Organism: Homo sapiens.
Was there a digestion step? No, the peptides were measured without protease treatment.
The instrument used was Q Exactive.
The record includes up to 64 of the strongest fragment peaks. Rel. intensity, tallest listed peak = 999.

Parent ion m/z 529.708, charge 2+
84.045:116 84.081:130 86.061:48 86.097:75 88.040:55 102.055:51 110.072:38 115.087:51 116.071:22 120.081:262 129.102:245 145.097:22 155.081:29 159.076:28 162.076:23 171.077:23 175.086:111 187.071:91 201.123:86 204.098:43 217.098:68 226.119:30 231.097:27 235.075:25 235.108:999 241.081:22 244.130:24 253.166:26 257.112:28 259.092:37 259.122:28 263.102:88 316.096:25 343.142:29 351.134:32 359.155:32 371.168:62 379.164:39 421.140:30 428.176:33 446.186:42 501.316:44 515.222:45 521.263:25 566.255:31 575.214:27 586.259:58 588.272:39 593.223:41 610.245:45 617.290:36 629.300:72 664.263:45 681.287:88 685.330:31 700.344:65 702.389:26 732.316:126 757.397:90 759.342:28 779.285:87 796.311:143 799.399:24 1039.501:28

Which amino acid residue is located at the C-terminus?
Glycine, symbol G.

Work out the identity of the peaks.
y2 +QG 204.098
y3 +M[+15.9949] 351.134
y5 +KS 566.255
y6 +D 681.287
y7 +D 796.311
b2 +DF 263.102
y2-17 187.071
y4-17 421.140
y6-64 617.290
y6-17 664.263
y7-64 732.316
y7-17 779.285
a1 88.040
a2 235.108
internal SM[+15.9949] 235.075
internal DK 244.130
internal DDK 359.155
internal DDKS 446.186
immonium Q-17 84.045
immonium K-17 84.081
immonium F 120.081

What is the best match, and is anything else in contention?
{"DFDDKSM[+15.9949]QG": "99%"}

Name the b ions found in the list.
b2.

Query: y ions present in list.
y2, y3, y5, y6 and y7.

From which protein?
Dentin sialophosphoprotein (DSPP, Q9NZW4), residues 454 to 462.

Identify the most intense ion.
m/z 235.108 is labelled a2, which refers to the first 2 residues (DF), charge 1+, minus CO.